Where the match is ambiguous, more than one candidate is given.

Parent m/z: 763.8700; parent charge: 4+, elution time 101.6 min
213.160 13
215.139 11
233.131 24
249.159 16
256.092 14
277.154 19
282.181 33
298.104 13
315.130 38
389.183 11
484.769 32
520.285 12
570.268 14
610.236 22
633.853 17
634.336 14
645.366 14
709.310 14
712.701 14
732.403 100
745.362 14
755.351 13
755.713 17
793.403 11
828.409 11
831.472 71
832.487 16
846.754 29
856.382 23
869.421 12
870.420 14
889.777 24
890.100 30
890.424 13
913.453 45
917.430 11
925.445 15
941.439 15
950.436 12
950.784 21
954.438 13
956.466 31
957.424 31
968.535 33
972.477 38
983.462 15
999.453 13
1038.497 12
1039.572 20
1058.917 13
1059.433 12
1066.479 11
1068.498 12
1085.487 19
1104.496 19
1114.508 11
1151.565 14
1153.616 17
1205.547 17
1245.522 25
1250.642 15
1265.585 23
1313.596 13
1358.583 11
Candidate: NAEAEC[+57.0215]IELREQNNDLNAHVSALTGQR (0.99)
Monoisotopic mass: 3051.4428 Da | Precursor mass error: +2.6 ppm | Explained intensity: 47% | Bond coverage: 16 of 26 | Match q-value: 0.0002 | Source protein: Myosin-3 (myo-3, P12844) | Protein positions: 1714-1740 | Precursor neutral mass: 3051.451 Da
Interpreted peaks: 732.403 y7, 831.472 y8, 913.453 y24^3+, 315.130 b3, 968.535 y9, 484.769 y9^2+, 956.466 y25^3+, 846.754 y22^3+, 889.777 y23^3+, 1039.572 y10, 1153.616 y11, 755.713 y20^3+, 633.853 y12^2+, 941.439 b16-18^2+, 925.445 y17-17^2+, 712.701 y19^3+, 645.366 y6, 298.104 b3-17, 950.436 b16^2+, 869.421 y16^2+, 520.285 y10^2+, 793.403 y21^3+, 215.139 internal LT, 917.430 b25^3+

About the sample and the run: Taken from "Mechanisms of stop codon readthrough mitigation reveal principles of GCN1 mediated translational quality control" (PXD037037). The study's record names Caenorhabditis elegans and Homo sapiens. The sample was digested using trypsin. The instrument in this experiment was Q Exactive HF; ions were fragmented by HCD.